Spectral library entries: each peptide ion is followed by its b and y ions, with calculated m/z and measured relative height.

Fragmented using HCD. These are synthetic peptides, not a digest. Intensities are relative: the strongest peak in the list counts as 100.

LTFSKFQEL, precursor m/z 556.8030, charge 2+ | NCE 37
132.102|85.0 = y1
215.139|100.0 = b2
389.203|14.0 = y3
491.256|15.0 = b8^2+
536.271|19.0 = y4
664.366|50.0 = y5
724.403|11.0 = b6
751.398|62.0 = y6
852.461|12.0 = b7
898.467|34.0 = y7
999.515|21.0 = y8

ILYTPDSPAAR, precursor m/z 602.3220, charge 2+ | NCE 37
175.119|13.0 = y1
227.175|50.0 = b2
246.156|1.0 = y2
357.182|22.0 = y7^2+
390.239|4.0 = b3
407.706|3.0 = y8^2+
414.246|15.0 = y4
491.286|2.0 = b4
501.278|100.0 = y5
616.305|16.0 = y6
713.358|73.0 = y7
814.405|19.0 = y8
977.469|34.0 = y9
1090.553|4.0 = y10

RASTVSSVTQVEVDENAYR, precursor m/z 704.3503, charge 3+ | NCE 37
158.092|8.0 = b3^2+
175.119|41.0 = y1
258.150|13.0 = b5^2+
338.182|15.0 = y2
345.182|6.0 = b7^2+
394.717|5.0 = b8^2+
409.219|11.0 = y3
416.225|22.0 = b4
445.241|21.0 = b9^2+
515.294|29.0 = b5
523.262|35.0 = y4
602.326|29.0 = b6
652.305|67.0 = y5
689.358|84.0 = b7
767.332|70.0 = y6
788.426|64.0 = b8
866.400|82.0 = y7
889.474|21.0 = b9
995.443|100.0 = y8
1017.532|53.0 = b10
1094.511|53.0 = y9
1222.570|11.0 = y10
1323.618|13.0 = y11

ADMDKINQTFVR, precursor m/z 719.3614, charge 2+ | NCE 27
175.119|15.4 = y1
187.071|7.7 = b2
421.256|7.7 = y3
433.139|23.1 = b4
503.296|38.5 = y8^2+
522.303|15.4 = y4
560.809|23.1 = y9^2+
561.234|7.7 = b5
626.329|84.6 = y10^2+
650.362|15.4 = y5
674.318|30.8 = b6
683.843|15.4 = y11^2+
764.405|100.0 = y6
877.489|69.2 = y7
1005.584|15.4 = y8
1120.611|15.4 = y9

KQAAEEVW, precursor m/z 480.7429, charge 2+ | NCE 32
205.097|100.0 = y1
257.161|6.0 = b2
304.166|8.0 = y2
328.198|7.0 = b3
399.235|4.0 = b4
528.278|17.0 = b5
657.320|50.0 = b6
756.389|47.0 = b7

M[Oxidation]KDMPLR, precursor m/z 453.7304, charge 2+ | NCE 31
175.119|27.0 = y1
276.138|9.0 = b2
288.203|3.0 = y2
380.213|8.0 = y6^2+
385.256|37.0 = y3
391.165|12.0 = b3
516.296|75.0 = y4
522.205|3.0 = b4
631.323|100.0 = y5
759.418|16.0 = y6

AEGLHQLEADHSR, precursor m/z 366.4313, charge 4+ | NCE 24
175.119|5.0 = y1
200.109|25.0 = y3^2+
201.087|20.0 = b2
254.629|1.0 = b5^2+
257.622|10.0 = y4^2+
258.108|1.0 = b3
262.151|21.0 = y2
293.141|21.0 = y5^2+
357.662|6.0 = y6^2+
364.844|87.0 = y9^3+
399.210|34.0 = y3
402.539|8.0 = y10^3+
414.204|14.0 = y7^2+
421.546|100.0 = y11^3+
464.560|14.0 = y12^3+
478.233|9.0 = y8^2+
508.251|4.0 = b5
514.237|21.0 = y4
546.763|33.0 = y9^2+
585.274|31.0 = y5
603.305|1.0 = y10^2+
631.815|2.0 = y11^2+
714.317|13.0 = y6
749.394|1.0 = b7
827.401|6.0 = y7
955.459|3.0 = y8